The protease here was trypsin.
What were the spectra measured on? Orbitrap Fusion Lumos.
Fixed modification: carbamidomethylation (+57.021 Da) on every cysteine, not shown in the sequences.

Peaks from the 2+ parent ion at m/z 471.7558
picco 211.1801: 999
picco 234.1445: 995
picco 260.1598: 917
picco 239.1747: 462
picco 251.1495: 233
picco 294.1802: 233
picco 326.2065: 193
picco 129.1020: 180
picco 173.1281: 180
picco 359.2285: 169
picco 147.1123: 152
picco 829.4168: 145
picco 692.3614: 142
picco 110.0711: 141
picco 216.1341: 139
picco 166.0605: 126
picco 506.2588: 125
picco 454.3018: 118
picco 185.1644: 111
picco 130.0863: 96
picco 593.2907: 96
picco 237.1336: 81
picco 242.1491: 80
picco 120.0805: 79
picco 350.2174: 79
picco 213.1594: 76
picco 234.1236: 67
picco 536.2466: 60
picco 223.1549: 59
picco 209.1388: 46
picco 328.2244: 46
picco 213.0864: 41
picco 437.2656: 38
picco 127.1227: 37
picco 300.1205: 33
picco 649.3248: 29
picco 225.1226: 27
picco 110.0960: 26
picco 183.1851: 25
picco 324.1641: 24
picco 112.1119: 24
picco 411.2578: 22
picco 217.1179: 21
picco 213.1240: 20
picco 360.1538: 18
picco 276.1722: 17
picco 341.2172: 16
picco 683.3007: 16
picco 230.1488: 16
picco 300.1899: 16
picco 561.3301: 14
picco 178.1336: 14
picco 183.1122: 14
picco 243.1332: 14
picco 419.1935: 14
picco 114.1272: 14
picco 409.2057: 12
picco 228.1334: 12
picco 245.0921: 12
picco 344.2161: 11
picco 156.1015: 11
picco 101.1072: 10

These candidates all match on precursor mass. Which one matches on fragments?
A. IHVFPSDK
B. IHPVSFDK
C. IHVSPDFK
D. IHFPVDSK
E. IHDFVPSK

Candidate C. Matched b and y ions per candidate: 6 for A, 5 for B, 10 for C, 5 for D and 5 for E.

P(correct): 99%
Peak labels: b2 = 251.15, y2 = 294.18, y1-H2O = 129.10, y1 = 147.11, y7 = 829.42, y6 = 692.36, imm. H = 110.07, y4 = 506.26, y1-NH3 = 130.09, y5 = 593.29, imm. F = 120.08, b3 = 350.22, a2 = 223.15, int(SPD) = 300.12, b6 = 649.32, int(HVS) = 324.16, int(PDF) = 360.15, y2-H2O = 276.17, y3 = 409.21, imm. K = 101.11